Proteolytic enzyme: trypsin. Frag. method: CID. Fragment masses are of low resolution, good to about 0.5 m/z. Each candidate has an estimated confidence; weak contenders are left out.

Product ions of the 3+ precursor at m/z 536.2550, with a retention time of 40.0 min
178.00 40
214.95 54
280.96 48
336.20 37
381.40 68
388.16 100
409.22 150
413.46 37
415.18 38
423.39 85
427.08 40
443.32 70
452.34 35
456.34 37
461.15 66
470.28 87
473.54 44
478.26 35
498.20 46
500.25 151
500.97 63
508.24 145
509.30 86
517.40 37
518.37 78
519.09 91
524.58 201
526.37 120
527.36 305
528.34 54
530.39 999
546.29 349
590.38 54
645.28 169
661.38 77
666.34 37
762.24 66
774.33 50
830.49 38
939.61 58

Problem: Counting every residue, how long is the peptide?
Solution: Its length is 15 residues.

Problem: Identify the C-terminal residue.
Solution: Residue: lysine (K).

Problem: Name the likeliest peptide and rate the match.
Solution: GFGHVEFATAEDAQK
Match confidence: confident, 99%
Other contenders: nothing close

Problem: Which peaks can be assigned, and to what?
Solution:
mz,ion
388.16,b_7^2
423.39,b_8^2
461.15,y_4
470.28,a_5
498.20,b_5
500.25,b_10-H2O^2
530.39,precursor-H2O^3
546.29,y_10-H2O^2
590.38,y_5
661.38,y_6
762.24,y_7
774.33,b_7